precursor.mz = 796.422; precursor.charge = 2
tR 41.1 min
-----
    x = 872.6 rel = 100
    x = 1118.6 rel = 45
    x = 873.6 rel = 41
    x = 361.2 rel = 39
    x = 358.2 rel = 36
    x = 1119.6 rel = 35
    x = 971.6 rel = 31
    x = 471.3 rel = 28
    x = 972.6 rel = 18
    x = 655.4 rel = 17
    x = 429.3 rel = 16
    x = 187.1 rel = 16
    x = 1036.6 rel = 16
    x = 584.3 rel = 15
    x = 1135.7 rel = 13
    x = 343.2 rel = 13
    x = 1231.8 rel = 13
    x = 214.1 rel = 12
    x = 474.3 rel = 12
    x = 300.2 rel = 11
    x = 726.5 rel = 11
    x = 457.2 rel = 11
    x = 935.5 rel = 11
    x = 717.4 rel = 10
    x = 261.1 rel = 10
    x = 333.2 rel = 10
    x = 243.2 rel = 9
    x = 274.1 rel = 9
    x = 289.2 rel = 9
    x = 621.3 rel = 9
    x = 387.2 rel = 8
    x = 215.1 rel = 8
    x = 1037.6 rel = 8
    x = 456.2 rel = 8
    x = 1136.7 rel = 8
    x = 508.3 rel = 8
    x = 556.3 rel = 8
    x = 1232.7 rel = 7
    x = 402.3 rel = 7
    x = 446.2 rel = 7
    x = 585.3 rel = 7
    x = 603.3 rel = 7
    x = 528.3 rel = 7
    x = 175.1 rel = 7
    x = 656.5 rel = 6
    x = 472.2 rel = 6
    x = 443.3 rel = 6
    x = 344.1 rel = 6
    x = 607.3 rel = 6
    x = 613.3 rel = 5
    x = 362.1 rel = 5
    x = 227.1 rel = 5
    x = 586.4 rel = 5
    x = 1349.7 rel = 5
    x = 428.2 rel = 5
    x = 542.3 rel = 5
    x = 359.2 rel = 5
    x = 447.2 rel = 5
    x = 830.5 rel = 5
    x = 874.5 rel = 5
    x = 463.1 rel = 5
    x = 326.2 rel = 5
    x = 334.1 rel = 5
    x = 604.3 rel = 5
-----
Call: SSGEIFVPEMLIAAK
Confidence: very strong
Modified residues: none | Order taken from the database: G3-E4, P8-L11, A13-K15
Explained peaks:
y(3): 289.2
y(4): 402.3
y(8): 872.6
y(9): 971.6
y(10): 1118.6
y(11): 1231.8
b(2): 175.1
b(4): 361.2
b(5): 474.3
b(6): 621.3
b(3)-H2O: 214.1
b(4)-H2O: 343.2
b(5)-H2O: 456.2
b(5)-NH3: 457.2
b(6)-H2O: 603.3
a(4): 333.2
a(5): 446.2
b(4) 13C: 362.1
y(8) 13C: 873.6
y(9) 13C: 972.6
y(10) 13C: 1119.6
y(11) 13C: 1232.7

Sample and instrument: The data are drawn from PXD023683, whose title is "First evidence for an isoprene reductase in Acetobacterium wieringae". Recorded for this sample: organism: enrichment culture (Acetobacterium wieringae and Comamonas sp.); material: cells; medium: H2/bicarbonate minimal medium; treatment: isoprene; time: 10 days. enzyme=trypsin. The mass spectrometer used was Orbitrap Fusion Lumos, with HCD as the fragmentation method. Expect fragment mass errors of up to 0.5 m/z.